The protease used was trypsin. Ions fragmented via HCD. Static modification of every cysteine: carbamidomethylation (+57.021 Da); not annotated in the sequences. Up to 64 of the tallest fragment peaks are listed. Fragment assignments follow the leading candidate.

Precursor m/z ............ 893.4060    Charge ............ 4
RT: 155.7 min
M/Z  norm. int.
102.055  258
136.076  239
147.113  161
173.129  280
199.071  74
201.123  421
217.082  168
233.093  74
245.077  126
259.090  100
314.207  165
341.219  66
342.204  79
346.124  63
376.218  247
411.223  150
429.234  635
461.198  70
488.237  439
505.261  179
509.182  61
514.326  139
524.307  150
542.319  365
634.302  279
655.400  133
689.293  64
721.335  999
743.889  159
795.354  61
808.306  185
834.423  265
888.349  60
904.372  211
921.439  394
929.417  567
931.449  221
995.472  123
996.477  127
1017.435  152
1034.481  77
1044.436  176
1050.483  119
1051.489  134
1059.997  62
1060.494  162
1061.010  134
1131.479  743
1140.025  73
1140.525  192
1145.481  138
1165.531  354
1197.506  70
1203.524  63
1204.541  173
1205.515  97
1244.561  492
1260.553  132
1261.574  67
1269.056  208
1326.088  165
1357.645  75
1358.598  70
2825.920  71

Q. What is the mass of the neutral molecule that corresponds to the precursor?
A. The value is 3569.595 Da, the product of (m/z − 1.00728) and 4.

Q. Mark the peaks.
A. {"imm. E": 102.055, "imm. Y": 136.076, "y1": 147.113, "int(SL-CO)": 173.129, "int(SE-H2O)": 199.071, "int(SL)": 201.123, "int(SE)": 217.082, "b2-H2O": 233.093, "int(DE)": 245.077, "int(EE)": 259.090, "int(NLI)": 341.219, "int(SEE)": 346.124, "y3": 376.218, "y4-NH3": 488.237, "y4": 505.261, "b4": 509.182, "y5": 634.302, "y6": 721.335, "b7": 808.306, "y7": 834.423, "b8-NH3": 904.372, "y8": 921.439, "y17++": 931.449, "y18++": 995.472, "b9-NH3": 1017.435, "b9": 1034.481, "y9": 1050.483, "y19-NH3++": 1051.489, "y19++": 1059.997, "y20++": 1140.025, "y20++ M+1": 1140.525, "b20-NH3++": 1145.481, "y10": 1165.531, "b21++": 1203.524, "y21++": 1204.541, "y22-NH3++": 1260.553, "y22++": 1269.056}

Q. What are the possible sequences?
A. YSEEANNLIEECEQAERLGAVDESLSEETQK
ID confidence: near certain

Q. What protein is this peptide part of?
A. ERO1-like protein alpha (ERO1A, Q96HE7), residues 120 to 150.

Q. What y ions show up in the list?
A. y1, y3, y4, y5, y6, y7, y8, y9, y10, y17, y18, y19, y20, y21 and y22.

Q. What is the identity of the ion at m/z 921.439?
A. The ion at m/z 921.439 is y8, corresponding to the last 8 residues (SLSEETQK), charge 1+.